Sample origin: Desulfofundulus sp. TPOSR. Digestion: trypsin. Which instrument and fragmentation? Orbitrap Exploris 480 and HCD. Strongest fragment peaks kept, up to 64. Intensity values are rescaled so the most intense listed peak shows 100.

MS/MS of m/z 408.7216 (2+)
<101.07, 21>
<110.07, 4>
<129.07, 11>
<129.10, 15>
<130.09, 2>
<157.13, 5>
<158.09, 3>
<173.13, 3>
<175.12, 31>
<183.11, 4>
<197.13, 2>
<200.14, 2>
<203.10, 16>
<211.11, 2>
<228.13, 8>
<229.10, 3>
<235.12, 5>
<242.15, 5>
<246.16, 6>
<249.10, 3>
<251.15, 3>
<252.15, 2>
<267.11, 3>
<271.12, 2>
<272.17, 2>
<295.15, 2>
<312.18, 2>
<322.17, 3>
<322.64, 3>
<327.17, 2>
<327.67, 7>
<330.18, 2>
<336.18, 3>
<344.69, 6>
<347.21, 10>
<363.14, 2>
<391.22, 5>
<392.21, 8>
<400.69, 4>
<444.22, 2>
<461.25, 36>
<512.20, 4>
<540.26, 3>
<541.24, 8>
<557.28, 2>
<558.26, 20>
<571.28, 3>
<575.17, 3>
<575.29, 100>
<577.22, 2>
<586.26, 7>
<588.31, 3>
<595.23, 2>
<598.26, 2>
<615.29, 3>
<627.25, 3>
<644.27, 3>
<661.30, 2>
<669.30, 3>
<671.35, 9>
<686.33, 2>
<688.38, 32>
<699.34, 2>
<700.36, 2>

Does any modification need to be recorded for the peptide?
No reportable modification.

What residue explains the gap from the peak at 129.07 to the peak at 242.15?
Taking the difference yields 113.08, in agreement with leucine or isoleucine (L/I), residue mass 113.08.

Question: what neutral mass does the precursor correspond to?
Taking the proton mass 1.00728 off the m/z and then multiplying by 2 gives 815.429 Da.

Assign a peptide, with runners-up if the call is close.
GALNNTAR [very high]

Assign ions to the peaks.
- y5, 575.29
- y4, 461.25
- y6, 688.38
- y1, 175.12
- a2, 101.07
- y5-17, 558.26
- b2, 129.07
- y3, 347.21
- y6-17, 671.35
- int(LN), 228.13
- y6^2, 344.69
- y2, 246.16
- b3, 242.15
- int(NN), 229.10
- y1-17, 158.09
- y6-17^2, 336.18
- y4-17, 444.22
- y5-18, 557.28
- y3-17, 330.18

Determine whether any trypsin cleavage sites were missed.
Count: 0.